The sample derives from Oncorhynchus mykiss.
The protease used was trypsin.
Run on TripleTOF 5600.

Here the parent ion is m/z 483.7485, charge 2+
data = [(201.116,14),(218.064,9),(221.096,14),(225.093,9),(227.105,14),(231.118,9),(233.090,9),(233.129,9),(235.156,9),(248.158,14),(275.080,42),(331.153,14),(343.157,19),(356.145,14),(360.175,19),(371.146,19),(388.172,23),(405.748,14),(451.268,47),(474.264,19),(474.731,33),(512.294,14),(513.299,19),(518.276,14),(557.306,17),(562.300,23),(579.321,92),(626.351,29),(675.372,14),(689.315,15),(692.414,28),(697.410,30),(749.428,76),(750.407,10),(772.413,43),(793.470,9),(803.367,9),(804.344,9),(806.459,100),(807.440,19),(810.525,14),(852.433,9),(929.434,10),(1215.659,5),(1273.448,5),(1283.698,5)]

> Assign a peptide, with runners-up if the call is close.
C[Carbamidomethyl]GGIQYLR
Reliability: 0.90
Competing matches: none

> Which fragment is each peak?
b(3) (275.080), b(4) (388.172), y(3) (451.268), precursor-H2O^2 (474.731), y(4)-NH3 (562.300), y(4) (579.321), y(5)-NH3 (675.372), y(5) (692.414), y(6) (749.428), y(7) (806.459)

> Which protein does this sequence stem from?
Unconventional myosin-VI (GSONMT00009853001, A0A060X6I3), residues 1276 to 1283 (not unique: other genes encoding it, 15).